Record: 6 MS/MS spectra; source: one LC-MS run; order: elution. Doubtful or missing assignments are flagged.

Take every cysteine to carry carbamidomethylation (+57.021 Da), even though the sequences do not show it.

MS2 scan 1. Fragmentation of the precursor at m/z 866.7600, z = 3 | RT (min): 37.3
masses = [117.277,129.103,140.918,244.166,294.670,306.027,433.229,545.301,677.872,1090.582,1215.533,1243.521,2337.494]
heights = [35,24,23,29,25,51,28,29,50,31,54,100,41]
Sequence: CEQDRPSPTTAPPAPPSPSPSPVPK selected as M+1 [0.60]
Marked peaks:
y1-H2O+ 129.103
y2+ 244.166
y11++ 545.301
y14++ 677.872

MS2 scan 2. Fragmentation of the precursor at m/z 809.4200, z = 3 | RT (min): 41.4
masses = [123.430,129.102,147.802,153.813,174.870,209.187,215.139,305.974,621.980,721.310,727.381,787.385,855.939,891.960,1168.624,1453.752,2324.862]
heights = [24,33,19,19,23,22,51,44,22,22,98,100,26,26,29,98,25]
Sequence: ELSGGAEAGTVPTSPGKVPEDSLAR selected as M+1 [0.60]
Marked peaks:
a2+ 215.139
y14++ 727.381
y7+ 787.385
y17++ 855.939
y11+ 1168.624
y14+ 1453.752

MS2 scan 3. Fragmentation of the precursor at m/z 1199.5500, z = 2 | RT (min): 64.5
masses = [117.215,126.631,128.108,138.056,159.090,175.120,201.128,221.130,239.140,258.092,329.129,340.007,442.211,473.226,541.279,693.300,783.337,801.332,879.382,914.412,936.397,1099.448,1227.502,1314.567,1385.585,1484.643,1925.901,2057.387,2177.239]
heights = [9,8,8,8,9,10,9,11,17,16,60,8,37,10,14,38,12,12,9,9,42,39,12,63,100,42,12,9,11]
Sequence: [+42.0106]-LTESPCALVASQYGWSGNMER [0.85]
Marked peaks:
a1+ 128.108
immonium W 159.090
y1+ 175.120
b2-H2O+ 239.140
internal PC 258.092
internal PCA 329.129
internal PCAL 442.211
b4+ 473.226
internal PCALV 541.279
y6+ 693.300
b7-H2O+ 783.337
b7+ 801.332
y7+ 879.382
b8+ 914.412
y8+ 936.397
y9+ 1099.448
y10+ 1227.502
y11+ 1314.567
y12+ 1385.585
y13+ 1484.643
y17+ 1925.901

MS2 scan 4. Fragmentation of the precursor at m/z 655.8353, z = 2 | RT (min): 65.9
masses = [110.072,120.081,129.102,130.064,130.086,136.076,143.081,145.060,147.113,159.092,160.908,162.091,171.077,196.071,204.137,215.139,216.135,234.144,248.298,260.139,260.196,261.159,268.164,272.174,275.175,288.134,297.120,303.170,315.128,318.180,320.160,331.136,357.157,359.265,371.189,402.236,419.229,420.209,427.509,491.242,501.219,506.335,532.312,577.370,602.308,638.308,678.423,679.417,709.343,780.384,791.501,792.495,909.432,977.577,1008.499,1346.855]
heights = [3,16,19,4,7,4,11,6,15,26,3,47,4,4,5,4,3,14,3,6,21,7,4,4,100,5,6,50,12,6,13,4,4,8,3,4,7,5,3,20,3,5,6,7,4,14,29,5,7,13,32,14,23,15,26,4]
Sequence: [+26.0157]-LYVEAAFAGESK [0.85]
Marked peaks:
immonium F 120.081
y1-H2O+ 129.102
y1-NH3+ 130.086
immonium Y 136.076
internal AA 143.081
y1+ 147.113
y2-H2O+ 216.135
y2+ 234.144
a2+ 275.175
b2+ 303.170
internal VEAA 371.189
b3+ 402.236
y4+ 420.209
y5+ 491.242
b5+ 602.308
y6+ 638.308
y7+ 709.343
y8+ 780.384
y9+ 909.432
y10+ 1008.499

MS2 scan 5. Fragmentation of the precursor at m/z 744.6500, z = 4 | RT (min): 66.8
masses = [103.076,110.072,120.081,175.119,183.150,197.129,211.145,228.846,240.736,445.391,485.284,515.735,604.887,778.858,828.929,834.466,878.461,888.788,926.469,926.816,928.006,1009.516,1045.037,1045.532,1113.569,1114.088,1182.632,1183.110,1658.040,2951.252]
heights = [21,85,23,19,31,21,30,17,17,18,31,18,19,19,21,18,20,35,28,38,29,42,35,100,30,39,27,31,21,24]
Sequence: VPLVAMHHAYVVTERIEGIQNMPNVR selected as M+2 [0.90]
Marked peaks:
immonium H 110.072
y1+ 175.119
internal PL-CO 183.150
b2+ 197.129
internal PL 211.145
y4+ 485.284
y14++ 828.929
y15++ 878.461
y23+++ 888.788
y24+++ 926.469
y16++ 928.006
y17++ 1009.516
y18++ 1045.037
y18++ isotope 1045.532
y19++ 1113.569
b20-NH3++ 1114.088

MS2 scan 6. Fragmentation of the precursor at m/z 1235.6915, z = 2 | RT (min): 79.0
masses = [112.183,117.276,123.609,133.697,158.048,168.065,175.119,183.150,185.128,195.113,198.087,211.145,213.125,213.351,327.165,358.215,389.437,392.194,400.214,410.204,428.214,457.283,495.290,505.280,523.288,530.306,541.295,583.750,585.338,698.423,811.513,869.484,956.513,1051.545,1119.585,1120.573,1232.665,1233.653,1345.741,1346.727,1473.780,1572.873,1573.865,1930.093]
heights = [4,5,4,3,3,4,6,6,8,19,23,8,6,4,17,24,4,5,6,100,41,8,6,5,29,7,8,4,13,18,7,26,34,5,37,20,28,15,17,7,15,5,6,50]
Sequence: [+42.0106]-GLNTIPLFVQLLYSPIENIQR [0.90]
Marked peaks:
y1+ 175.119
internal IP-CO 183.150
a2+ 185.128
b2-H2O+ 195.113
internal IP 211.145
b2+ 213.125
b3+ 327.165
internal PLF 358.215
b4-H2O+ 410.204
b4+ 428.214
internal PLFV 457.283
b5-H2O+ 523.288
y4+ 530.306
b5+ 541.295
internal PLFVQ 585.338
internal PLFVQL 698.423
y7+ 869.484
y8+ 956.513
y9+ 1119.585
y10+ 1232.665
y11+ 1345.741
y12+ 1473.780
y13+ 1572.873
y13+ isotope 1573.865
y16+ 1930.093

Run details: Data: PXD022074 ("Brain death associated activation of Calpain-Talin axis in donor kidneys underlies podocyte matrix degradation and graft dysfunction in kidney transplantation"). The sample derives from Homo sapiens. Cleavage enzyme: trypsin. The peptides were measured on Q Exactive HF.